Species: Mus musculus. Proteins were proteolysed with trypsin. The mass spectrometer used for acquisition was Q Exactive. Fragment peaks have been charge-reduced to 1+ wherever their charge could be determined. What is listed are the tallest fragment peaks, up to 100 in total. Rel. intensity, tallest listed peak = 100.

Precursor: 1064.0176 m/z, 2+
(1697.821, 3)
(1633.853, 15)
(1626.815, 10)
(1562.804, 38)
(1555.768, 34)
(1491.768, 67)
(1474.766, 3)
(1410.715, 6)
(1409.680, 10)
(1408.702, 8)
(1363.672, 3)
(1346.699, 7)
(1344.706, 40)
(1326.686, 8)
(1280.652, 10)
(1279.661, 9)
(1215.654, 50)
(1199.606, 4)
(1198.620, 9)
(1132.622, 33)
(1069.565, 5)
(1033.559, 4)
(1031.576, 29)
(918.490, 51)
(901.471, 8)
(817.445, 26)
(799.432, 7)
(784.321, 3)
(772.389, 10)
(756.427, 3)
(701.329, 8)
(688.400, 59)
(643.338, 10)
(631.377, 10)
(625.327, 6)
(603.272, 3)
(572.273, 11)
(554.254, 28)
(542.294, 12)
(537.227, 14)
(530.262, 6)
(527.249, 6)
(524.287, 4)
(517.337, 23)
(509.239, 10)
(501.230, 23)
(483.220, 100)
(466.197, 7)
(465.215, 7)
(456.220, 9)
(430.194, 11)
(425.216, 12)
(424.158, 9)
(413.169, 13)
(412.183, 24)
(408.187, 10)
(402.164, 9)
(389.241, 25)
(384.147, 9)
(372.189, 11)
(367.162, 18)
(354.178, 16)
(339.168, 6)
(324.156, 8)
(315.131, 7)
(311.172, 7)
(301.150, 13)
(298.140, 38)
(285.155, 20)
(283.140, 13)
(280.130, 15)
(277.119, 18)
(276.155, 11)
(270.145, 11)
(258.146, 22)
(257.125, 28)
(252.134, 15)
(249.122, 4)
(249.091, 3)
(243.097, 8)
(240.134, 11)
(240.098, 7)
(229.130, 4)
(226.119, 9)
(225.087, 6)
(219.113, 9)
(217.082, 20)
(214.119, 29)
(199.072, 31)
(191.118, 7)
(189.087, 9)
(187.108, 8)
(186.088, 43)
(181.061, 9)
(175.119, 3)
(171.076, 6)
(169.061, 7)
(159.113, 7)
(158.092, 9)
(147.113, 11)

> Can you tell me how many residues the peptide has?
19 residues in total.

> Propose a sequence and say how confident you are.
ESVNAAFEM(+15.99)TLTEGNKLEK (confidence 0.99)

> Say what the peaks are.
- y1, 147.113
- int NA-CO, 158.092
- int SV-CO, 159.113
- int NA, 186.088
- int SV, 187.108
- a2, 189.087
- int AF-CO, 191.118
- b2-H2O, 199.072
- int VN, 214.119
- b2, 217.082
- int AF, 219.113
- int M(+15.99)T, 249.091
- int FE-CO, 249.122
- int NAA, 257.125
- y2-H2O, 258.146
- y2, 276.155
- int FE, 277.119
- int SVN-H2O, 283.140
- int VNA, 285.155
- b3-H2O, 298.140
- int SVN, 301.150
- int SVNA, 372.189
- y3, 389.241
- int TEGN, 402.164
- b4-H2O, 412.183
- b4-NH3, 413.169
- int FEM(+15.99), 424.158
- b4, 430.194
- b5-H2O, 483.220
- b5, 501.230
- y4, 517.337
- b6-H2O, 554.254
- b6, 572.273
- y5, 631.377
- y6, 688.400
- b7-H2O, 701.329
- y7-H2O, 799.432
- y7, 817.445
- y8-NH3, 901.471
- y8, 918.490
- y9, 1031.576
- y10, 1132.622
- y11-CH4SO, 1215.654
- y11, 1279.661
- y12-CH4SO, 1344.706
- y12, 1408.702
- y13-CH4SO, 1491.768
- y13, 1555.768
- y14-CH4SO, 1562.804
- y14, 1626.815
- y15-CH4SO, 1633.853

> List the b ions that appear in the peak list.
b2, b4, b5 and b6.

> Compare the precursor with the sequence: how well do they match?
Expected m/z 1064.0174; deviation +0.2 ppm.

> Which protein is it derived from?
Enoyl-CoA hydratase, mitochondrial (Echs1, Q8BH95), residues 242 to 260.